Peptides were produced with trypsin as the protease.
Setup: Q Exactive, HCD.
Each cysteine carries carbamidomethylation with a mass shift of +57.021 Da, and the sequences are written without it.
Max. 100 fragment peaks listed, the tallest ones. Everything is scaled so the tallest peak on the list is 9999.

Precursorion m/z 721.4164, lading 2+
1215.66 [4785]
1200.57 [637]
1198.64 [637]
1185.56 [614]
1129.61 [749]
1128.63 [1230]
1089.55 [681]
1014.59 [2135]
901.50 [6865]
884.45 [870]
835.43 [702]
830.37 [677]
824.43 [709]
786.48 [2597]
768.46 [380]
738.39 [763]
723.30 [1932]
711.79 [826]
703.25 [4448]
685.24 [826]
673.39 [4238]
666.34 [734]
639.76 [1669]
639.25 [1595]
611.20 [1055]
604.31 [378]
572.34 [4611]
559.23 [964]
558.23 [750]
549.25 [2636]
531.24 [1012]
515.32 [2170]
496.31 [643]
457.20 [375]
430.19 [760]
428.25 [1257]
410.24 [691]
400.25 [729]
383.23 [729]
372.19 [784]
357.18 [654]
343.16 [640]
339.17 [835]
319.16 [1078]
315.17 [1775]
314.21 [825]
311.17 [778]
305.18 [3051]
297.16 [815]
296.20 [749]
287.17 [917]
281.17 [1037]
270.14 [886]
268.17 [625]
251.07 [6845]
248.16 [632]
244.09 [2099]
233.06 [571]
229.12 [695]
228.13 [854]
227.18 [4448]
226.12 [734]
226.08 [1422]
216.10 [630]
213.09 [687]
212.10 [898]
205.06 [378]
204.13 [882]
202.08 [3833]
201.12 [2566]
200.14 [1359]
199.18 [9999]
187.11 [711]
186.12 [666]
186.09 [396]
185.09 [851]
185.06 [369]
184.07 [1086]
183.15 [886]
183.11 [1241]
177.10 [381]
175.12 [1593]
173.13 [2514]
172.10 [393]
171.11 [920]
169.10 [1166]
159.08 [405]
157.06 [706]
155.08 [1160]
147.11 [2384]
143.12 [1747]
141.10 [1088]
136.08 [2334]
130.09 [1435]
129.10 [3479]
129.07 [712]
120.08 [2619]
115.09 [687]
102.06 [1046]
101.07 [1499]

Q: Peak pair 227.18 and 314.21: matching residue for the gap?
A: The interval measures 87.03 and matches serine (S), residue mass 87.03.

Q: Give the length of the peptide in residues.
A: 14 residues long.

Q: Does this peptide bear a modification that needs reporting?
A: No modifications to list.

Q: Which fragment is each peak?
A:
m/z 147.11: y1
m/z 248.16: y2
m/z 305.18: y3
m/z 515.32: y5
m/z 572.34: y6
m/z 673.39: y7
m/z 786.48: y8
m/z 901.50: y9
m/z 1014.59: y10
m/z 1128.63: y11
m/z 1215.66: y12
m/z 227.18: b2
m/z 314.21: b3
m/z 428.25: b4
m/z 129.10: y1-H2O
m/z 130.09: y1-NH3
m/z 287.17: y3-H2O
m/z 400.25: y4-H2O
m/z 768.46: y8-H2O
m/z 1198.64: y12-NH3
m/z 296.20: b3-H2O
m/z 410.24: b4-H2O
m/z 199.18: a2
m/z 268.17: int. GPI
m/z 297.16: int. LSN-H2O
m/z 315.17: int. LSN
m/z 343.16: int. NID
m/z 430.19: int. SNID

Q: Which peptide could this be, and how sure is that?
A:
- ILSNIDLTGPIGTK - 99%

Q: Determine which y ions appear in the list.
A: y1, y2, y3, y5, y6, y7, y8, y9, y10, y11 and y12.

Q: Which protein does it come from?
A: FHA domain-containing protein (D9Q98_008326, A0A9D4YTA8), residues 18 to 31.

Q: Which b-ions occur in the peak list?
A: b2, b3 and b4.